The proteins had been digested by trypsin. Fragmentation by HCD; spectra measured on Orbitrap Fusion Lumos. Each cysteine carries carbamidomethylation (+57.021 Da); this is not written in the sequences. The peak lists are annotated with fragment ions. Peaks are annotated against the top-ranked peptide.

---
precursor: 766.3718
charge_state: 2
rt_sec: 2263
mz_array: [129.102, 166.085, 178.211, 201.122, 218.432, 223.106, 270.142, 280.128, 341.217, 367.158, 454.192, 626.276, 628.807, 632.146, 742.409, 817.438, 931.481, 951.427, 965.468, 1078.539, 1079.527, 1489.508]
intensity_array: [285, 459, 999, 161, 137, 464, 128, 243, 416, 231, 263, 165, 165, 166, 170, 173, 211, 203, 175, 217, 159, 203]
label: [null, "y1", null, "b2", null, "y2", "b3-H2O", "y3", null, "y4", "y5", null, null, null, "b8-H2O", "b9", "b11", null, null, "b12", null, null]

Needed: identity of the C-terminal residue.
F (phenylalanine).

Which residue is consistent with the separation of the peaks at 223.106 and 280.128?
Observed difference: 57.022. Matching residue: glycine (G). Residue mass: 57.021.

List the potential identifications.
ISSSKGSLGGGFSSGGF
Match probability: 99%

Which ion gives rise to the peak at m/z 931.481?
The peak at m/z 931.481 is b11: the first 11 residues (ISSSKGSLGGG), charge 1+.

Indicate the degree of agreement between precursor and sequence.
Error -1.6 ppm vs. calculated m/z 766.3730.

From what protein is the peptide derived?
Keratin, type I cytoskeletal 10 (KRT10, P13645, Homo sapiens), residues 36 to 52.

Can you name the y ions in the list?
y1, y2, y3, y4 and y5.